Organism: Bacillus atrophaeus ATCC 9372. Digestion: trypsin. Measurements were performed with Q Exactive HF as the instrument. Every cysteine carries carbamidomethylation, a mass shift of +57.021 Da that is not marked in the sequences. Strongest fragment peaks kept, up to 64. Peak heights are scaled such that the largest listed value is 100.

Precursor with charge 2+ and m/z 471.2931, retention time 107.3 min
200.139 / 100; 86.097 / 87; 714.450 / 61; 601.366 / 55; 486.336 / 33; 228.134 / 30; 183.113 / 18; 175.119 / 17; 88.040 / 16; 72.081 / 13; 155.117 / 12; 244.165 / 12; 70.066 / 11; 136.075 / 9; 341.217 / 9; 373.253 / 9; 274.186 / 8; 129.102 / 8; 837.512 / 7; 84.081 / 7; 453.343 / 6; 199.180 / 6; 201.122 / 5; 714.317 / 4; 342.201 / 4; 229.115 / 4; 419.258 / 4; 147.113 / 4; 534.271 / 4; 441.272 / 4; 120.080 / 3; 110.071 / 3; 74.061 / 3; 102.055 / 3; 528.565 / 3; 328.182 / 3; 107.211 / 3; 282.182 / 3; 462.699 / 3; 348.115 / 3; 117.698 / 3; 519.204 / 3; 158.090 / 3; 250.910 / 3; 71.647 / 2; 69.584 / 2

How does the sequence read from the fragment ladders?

At charge 2+, a precursor m/z of 471.2931 gives a neutral mass of 940.572 Da.

For the y series, read from the C-terminus and start from water plus a proton (19.018):
y1 175.119: +156.101 = R
y2 274.186: +99.067 = V
y3 373.253: +99.067 = V
y4 486.336: +113.083 = L/I
y5 601.366: +115.030 = D
y6 714.450: +113.084 = L/I
Remainder from the last y ion to MH+: 227.13 = possibly A + R, or L/I + N, or Q + V

Reading the b ions from the N-terminus, with a proton (1.007) as the start:
b2 228.134: +227.127 = possibly A + R, or L/I + N, or Q + V
b3 341.217: +113.083 = L/I

These singly charged ions give only part of the sequence: [227.127 Da]LDLVVR. Read L as L or I.

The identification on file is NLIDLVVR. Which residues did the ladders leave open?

227.127: NL, 227.127 by calculation
Calculated mass 940.571 Da; observed 940.572 Da.

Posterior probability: 99%
Annotation: 200.139 a_2, 86.097 L/I immonium, 714.450 y_6, 601.366 y_5, 486.336 y_4, 228.134 b_2, 175.119 y_1, 88.040 D immonium, 72.081 V immonium, 341.217 b_3, 373.253 y_3, 274.186 y_2, 342.201 internal-LID, 441.272 internal-IDLV, 158.090 y_1-NH3